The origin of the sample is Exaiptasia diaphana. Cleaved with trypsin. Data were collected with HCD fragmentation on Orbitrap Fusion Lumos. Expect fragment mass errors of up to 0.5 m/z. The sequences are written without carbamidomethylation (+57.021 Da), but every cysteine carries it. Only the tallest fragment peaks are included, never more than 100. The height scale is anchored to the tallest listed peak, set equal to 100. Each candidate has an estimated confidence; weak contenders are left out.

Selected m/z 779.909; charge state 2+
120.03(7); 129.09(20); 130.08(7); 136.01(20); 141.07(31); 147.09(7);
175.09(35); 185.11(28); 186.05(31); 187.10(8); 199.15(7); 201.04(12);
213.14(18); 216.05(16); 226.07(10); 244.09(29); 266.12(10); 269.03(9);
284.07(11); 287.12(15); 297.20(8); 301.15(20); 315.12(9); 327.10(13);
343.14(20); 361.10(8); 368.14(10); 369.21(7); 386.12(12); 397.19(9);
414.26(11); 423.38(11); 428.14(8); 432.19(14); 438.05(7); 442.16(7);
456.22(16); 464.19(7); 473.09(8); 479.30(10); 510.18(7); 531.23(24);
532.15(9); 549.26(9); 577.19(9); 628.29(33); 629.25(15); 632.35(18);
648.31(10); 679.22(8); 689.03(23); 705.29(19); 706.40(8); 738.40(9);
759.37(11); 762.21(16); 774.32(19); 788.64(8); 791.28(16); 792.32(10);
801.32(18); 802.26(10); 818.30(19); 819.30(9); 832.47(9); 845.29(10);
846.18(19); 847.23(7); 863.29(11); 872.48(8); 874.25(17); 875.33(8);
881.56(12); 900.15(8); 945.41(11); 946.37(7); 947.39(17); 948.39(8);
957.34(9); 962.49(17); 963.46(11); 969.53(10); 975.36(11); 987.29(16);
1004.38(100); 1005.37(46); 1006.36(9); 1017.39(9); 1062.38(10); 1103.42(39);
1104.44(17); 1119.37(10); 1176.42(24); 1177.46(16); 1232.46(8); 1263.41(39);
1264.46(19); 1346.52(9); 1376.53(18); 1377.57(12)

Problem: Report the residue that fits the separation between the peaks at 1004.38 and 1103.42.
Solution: The gap comes to 99.04. The residue that fits is valine (V), residue mass 99.07.

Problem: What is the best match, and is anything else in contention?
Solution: LVNEVGEINTSIDR 99%

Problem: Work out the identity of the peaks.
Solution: 1004.38 (y9) | 1005.37 (y9 isotope) | 1103.42 (y10) | 175.09 (y1) | 185.11 (a2) | 818.30 (y7) | 705.29 (y6) | 213.14 (b2) | 801.32 (y7-NH3) | 1104.44 (y10 isotope) | 947.39 (y8) | 456.22 (b4) | 327.10 (b3) | 386.12 (y3-NH3) | 802.26 (y7-NH3 isotope) | 1346.52 (y12) | 819.30 (y7 isotope) | 428.14 (a4) | 473.09 (y4-NH3) | 1232.46 (y11) | 706.40 (y6 isotope) | 948.39 (y8 isotope) | 438.05 (b4-H2O)

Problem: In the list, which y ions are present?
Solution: y1, y6, y7, y8, y9, y10, y11 and y12.